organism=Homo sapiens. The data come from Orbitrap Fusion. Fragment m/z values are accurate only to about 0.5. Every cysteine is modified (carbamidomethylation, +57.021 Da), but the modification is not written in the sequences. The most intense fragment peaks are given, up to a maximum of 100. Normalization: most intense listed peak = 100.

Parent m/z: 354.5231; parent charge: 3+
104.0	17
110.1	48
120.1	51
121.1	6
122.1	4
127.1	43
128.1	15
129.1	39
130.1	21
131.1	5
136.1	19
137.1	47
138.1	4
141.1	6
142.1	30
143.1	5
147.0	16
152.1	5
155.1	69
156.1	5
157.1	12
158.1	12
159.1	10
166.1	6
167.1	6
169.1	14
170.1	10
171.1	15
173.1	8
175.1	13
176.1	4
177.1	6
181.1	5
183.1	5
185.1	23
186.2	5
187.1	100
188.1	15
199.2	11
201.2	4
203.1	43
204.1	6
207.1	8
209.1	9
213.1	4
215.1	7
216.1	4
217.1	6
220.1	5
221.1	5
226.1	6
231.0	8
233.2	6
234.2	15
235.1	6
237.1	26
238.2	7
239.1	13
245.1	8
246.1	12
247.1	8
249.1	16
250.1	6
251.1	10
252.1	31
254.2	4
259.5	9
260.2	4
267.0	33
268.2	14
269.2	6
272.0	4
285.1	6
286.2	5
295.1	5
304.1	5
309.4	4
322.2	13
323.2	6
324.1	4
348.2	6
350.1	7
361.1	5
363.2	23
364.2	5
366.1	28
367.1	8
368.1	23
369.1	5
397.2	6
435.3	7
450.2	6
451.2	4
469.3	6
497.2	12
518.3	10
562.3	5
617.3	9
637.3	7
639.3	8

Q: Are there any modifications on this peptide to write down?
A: Yes. On the peptide: a heavy SILAC label on K9.

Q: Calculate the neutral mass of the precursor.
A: In daltons, 1060.547, from (m/z − 1.00728) × 3.

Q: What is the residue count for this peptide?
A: Length: 9 residues.

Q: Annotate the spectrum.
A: 155.1 y_1 | 252.1 y_2 | 518.3 y_4 | 617.3 y_5 | 215.1 b_2 | 137.1 y_1-H2O | 234.2 y_2-H2O | 363.2 y_3-H2O | 187.1 a_2 | 104.0 imm(M) | 110.1 imm(H)

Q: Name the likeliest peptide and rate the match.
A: DVVMVHEPK[Label:13C(6)15N(2)] [95%]

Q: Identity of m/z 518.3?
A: The signal at m/z 518.3 corresponds to y_4, namely the last 4 residues (HEPK), charge 1+.

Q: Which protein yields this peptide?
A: Kinesin-like protein KIF2A (KIF2A, O00139), residues 252 to 260.

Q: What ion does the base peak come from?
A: The ion a_2 gives the peak at m/z 187.1; it corresponds to the first 2 residues (DV), charge 1+, minus CO.

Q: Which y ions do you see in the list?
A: y1, y2, y4 and y5.